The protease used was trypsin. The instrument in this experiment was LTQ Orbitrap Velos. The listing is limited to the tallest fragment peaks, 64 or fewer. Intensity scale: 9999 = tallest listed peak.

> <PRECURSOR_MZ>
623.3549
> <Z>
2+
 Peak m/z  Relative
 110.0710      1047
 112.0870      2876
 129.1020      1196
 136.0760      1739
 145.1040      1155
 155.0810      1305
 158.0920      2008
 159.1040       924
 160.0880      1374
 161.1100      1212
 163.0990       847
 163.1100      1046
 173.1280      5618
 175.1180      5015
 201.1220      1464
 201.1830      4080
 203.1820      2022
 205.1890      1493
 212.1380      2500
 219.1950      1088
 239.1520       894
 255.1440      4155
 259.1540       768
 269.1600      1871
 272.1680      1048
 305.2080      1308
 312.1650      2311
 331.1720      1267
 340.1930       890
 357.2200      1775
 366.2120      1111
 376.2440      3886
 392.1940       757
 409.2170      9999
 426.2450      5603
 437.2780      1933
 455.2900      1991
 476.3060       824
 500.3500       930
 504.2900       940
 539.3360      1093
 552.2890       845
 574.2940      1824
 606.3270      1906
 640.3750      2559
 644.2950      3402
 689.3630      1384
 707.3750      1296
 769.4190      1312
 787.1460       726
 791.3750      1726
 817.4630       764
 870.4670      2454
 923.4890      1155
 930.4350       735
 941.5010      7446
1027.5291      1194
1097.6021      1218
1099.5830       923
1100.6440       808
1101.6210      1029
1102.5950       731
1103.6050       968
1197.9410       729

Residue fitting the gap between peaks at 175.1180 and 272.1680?
The spacing of 97.0500 matches proline (P), whose residue mass is 97.0528.

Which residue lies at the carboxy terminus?
Arginine, i.e. R.

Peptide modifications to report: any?
Affirmative: an iTRAQ 8-plex tag on the N-terminus.

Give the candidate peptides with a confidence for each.
[iTRAQ8plex]-ATETLPGPR 99%

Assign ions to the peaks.
- 112.0870: immonium R-NH3
- 158.0920: y1-NH3
- 175.1180: y1
- 255.1440: y2-NH3
- 272.1680: y2
- 312.1650: y3-NH3
- 376.2440: b1
- 409.2170: y4-NH3
- 426.2450: y4
- 539.3360: y5
- 640.3750: y6
- 707.3750: b4
- 769.4190: y7
- 870.4670: y8

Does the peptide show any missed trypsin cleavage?
Zero.